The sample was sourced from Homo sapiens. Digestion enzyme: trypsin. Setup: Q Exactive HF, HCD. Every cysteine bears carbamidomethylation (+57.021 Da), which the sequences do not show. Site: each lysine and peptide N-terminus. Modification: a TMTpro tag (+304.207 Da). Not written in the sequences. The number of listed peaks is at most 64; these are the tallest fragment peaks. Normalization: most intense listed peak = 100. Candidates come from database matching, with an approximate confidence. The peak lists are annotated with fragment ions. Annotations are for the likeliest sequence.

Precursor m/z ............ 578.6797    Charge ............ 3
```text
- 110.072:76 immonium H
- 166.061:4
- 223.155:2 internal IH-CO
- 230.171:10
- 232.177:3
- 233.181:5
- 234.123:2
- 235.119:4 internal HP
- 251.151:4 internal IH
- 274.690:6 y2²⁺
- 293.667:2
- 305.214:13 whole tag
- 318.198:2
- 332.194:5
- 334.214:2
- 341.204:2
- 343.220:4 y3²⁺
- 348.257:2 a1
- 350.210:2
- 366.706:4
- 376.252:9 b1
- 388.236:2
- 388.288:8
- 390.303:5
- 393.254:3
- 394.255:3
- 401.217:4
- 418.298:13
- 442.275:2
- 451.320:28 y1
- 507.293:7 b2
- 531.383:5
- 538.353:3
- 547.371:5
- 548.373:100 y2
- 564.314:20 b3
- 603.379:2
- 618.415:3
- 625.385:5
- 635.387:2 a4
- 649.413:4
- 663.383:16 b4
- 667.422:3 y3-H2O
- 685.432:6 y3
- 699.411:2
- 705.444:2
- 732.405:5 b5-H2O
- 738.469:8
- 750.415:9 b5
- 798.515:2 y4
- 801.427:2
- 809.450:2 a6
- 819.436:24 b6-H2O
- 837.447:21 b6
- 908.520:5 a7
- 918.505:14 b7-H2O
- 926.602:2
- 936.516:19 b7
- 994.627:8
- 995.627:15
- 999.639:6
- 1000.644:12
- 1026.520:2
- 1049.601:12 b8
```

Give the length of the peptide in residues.
11 residues long.

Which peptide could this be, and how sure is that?
AMGVSSVIHPK
Match confidence: confident

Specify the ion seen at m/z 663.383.
For m/z 663.383, the assignment is b4: the first 4 residues (AMGV), charge 1+.

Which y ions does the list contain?
y1, y2, y3 and y4.

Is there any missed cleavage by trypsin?
No.

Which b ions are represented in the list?
b1, b2, b3, b4, b5, b6, b7 and b8.